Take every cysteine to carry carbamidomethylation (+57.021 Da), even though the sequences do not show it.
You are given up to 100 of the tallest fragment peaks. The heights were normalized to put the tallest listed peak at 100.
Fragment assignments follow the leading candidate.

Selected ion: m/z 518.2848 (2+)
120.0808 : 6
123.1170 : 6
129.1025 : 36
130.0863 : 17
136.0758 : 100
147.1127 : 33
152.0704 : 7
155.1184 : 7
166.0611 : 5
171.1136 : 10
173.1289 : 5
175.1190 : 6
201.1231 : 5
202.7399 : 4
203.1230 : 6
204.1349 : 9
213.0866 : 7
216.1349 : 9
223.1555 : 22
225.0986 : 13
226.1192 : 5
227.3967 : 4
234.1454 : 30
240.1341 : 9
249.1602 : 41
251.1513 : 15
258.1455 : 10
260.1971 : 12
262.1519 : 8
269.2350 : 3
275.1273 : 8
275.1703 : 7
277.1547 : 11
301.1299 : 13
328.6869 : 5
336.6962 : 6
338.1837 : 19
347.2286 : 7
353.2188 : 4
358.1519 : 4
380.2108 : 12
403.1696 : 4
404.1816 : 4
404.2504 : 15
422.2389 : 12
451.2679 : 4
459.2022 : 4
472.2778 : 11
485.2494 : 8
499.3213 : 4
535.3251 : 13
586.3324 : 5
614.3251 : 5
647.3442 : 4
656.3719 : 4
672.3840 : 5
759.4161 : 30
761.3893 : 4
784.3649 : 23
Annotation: immonium F 120.0808, y1-H2O 129.1025, y1-NH3 130.0863, immonium Y 136.0758, y1 147.1127, int(LS-CO) 173.1289, int(LS) 201.1231, int(HL-CO) 223.1555, int(SH) 225.0986, a2 249.1602, int(HL) 251.1513, y2-NH3 258.1455, y2 275.1703, b2 277.1547, y5²⁺ 336.6962, int(LSH) 338.1837, y6²⁺ 380.2108, y3 422.2389, int(LSHL) 451.2679, int(SHLF) 485.2494, y4 535.3251, a5 586.3324, b5 614.3251, y5 672.3840, y6 759.4161, b6 761.3893
Suggested sequence: YLSHLFQK
Probability: 99%
Backbone bonds with an ion: 6 of 7
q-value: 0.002
From protein: Uncharacterized HTH-type transcriptional regulator YijO (yijO, P32677)
Peptide ends: one end was not made by the enzyme

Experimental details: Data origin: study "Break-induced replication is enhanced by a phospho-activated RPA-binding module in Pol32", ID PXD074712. The study covers Escherichia coli and Saccharomyces cerevisiae. Sample conditions: material: recombinant Trx-Pol32 RBM (aa 248-264) fusion protein expressed in E. coli; treatment: in vitro kinase reaction with TAP-tagged Cka2. Protease for the digest: trypsin. Instrument used: Orbitrap Exploris 480. Fragmentation used: HCD.